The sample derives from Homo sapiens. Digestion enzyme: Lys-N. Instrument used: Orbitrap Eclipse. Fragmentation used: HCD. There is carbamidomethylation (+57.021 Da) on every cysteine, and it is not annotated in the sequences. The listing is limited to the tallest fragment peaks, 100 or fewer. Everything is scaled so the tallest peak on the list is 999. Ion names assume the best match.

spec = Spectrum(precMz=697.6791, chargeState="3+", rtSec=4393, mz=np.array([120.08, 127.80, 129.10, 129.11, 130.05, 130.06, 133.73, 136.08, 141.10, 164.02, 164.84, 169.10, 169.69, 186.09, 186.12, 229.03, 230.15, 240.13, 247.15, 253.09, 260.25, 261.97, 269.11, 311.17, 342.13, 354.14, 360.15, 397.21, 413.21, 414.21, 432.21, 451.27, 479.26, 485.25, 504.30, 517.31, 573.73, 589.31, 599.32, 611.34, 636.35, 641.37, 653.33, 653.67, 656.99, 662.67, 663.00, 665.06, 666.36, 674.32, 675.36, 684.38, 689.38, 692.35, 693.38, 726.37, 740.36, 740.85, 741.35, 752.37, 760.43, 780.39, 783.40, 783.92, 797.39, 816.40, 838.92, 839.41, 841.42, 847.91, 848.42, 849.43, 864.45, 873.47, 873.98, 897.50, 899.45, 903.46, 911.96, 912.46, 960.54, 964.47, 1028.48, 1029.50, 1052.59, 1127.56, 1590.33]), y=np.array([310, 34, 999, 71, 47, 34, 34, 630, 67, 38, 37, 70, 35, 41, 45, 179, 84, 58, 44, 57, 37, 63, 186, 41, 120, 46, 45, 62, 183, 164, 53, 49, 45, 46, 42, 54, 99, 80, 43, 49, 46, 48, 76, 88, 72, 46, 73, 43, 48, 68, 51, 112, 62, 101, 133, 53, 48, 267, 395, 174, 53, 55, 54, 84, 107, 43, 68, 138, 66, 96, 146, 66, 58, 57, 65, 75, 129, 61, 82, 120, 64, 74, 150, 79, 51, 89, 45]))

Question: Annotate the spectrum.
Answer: 269.11 [y2]; 397.21 [y3]; 611.34 [y5]; 726.37 [y6]; 432.21 [y7^2+]; 964.47 [y8]; 780.39 [y13^2+]; 186.12 [b2]; 589.31 [b7]; 752.37 [b8]; 899.45 [b9]; 1028.48 [b10]; 1127.56 [b11]; 740.85 [b14^2+]; 797.39 [b15^2+]; 847.91 [b16^2+]; 911.96 [b17^2+]; 169.10 [b2-NH3]; 240.13 [b3-NH3]; 120.08 [b3-H2O^2+]; 674.32 [b13-H2O^2+]; 838.92 [b16-H2O^2+]; 839.41 [b16-NH3^2+]; 903.46 [b17-NH3^2+]; 186.09 [int. GAG]; 354.14 [int. THD]; 136.08 [immonium Y]; 741.35 [b14^2+ 13C]; 848.42 [b16^2+ 13C]; 912.46 [b17^2+ 13C]

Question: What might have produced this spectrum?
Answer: KGAGAFGYFEVTHDITKYS
Confidence: confident, 99%

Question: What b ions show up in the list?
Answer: b2, b7, b8, b9, b10, b11, b14, b15, b16 and b17.

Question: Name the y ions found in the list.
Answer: y2, y3, y5, y6, y7, y8 and y13.

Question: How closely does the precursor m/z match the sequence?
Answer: Taking 697.6776 as the calculated m/z, the error equals +2.2 ppm.

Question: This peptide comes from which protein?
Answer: Catalase (CAT, P04040), residues 77 to 95.